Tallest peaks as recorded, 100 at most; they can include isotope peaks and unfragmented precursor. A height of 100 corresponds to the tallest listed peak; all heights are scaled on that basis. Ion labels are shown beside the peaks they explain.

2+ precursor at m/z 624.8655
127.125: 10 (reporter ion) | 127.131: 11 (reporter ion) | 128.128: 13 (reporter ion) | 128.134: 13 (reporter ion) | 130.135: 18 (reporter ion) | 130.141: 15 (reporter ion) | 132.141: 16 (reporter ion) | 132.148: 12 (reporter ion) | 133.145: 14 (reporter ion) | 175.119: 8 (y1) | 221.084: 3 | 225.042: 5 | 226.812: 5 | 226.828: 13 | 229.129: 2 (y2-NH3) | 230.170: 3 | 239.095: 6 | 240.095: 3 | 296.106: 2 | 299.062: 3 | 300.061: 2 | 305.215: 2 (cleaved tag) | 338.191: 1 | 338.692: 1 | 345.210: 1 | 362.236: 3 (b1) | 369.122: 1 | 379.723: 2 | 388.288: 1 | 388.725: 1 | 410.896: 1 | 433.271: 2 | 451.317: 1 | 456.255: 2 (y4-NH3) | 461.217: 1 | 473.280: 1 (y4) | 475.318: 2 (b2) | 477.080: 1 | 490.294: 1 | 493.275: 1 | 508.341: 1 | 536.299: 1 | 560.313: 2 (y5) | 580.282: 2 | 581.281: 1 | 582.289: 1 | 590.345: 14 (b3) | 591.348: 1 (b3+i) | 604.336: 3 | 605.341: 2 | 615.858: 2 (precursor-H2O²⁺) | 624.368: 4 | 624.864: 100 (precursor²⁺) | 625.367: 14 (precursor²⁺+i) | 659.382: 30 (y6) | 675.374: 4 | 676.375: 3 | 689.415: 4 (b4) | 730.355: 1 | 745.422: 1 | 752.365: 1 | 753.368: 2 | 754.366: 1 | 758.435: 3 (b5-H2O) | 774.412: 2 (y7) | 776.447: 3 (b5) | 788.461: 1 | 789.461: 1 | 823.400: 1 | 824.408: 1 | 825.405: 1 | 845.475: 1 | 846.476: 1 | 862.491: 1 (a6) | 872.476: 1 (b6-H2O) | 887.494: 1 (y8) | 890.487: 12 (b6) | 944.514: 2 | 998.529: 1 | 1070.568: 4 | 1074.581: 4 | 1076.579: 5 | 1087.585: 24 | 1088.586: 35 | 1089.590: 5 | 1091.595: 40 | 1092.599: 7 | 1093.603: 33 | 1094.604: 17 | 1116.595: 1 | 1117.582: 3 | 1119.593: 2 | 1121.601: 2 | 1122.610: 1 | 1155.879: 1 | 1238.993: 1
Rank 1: [+304.2071]-GLDVSNIAR, probability 99%
Elemental formula: C47[13C]7H94N14[15N]2O17
Bonds covered: 7 of 8
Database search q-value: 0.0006
Source protein: RNA helicase (Bd1370, Q6MN90)
Organism: Bdellovibrio bacteriovorus
Measured neutral mass: 1247.716 Da

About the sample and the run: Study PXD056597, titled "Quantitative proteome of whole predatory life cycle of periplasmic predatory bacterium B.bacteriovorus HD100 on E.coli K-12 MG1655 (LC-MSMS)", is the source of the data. In terms of species, the sample is from Bdellovibrio bacteriovorus HD100. Sample details: strain: HD100 and K-12 MG1655; material: cell pellet; genotype: wild type; medium: Ca/HEPES buffer. The sample was digested using trypsin. Mass spectrometer used: Orbitrap Fusion Lumos.